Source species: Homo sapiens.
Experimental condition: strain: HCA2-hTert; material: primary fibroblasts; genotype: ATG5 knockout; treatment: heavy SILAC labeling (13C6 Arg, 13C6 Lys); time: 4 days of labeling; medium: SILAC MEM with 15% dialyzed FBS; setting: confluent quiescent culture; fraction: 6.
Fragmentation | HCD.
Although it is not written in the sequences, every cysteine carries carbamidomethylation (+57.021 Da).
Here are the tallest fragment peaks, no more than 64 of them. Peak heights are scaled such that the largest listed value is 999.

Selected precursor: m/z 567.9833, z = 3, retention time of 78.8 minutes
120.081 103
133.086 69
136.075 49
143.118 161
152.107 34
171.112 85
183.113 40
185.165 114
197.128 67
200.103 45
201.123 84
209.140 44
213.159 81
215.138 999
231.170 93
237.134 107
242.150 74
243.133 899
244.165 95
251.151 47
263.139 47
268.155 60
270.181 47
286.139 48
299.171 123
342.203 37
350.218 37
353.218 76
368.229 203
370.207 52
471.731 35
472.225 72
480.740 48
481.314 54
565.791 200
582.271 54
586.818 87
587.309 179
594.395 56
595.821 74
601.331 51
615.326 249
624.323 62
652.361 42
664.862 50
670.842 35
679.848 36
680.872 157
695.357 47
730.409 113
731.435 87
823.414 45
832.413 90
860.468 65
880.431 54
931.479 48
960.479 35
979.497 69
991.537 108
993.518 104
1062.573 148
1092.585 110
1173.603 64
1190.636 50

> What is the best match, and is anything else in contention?
LEVGIQAMEHLIHVL
P(correct): 99%

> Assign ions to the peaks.
143.118 int. GI-CO, 171.112 int. GI, 200.103 int. QA, 209.140 int. HV-CO, 213.159 y2-H2O+, 215.138 a2+, 231.170 y2+, 237.134 int. HV, 242.150 int. IQ, 243.133 b2+, 251.151 int. HL, 270.181 int. VGI, 286.139 int. EVG, 299.171 int. GIQ, 342.203 b3+, 350.218 y3-H2O+, 368.229 y3+, 370.207 int. GIQA, 481.314 y4+, 586.818 y10-H2O++, 587.309 y10-NH3++, 594.395 y5+, 595.821 y10++, 652.361 y11++, 680.872 y12++, 730.409 y13++, 991.537 y8+, 1062.573 y9+, 1173.603 y10-NH3+, 1190.636 y10+

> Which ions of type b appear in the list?
b2 and b3.

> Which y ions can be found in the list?
y2, y3, y4, y5, y8, y9, y10, y11, y12 and y13.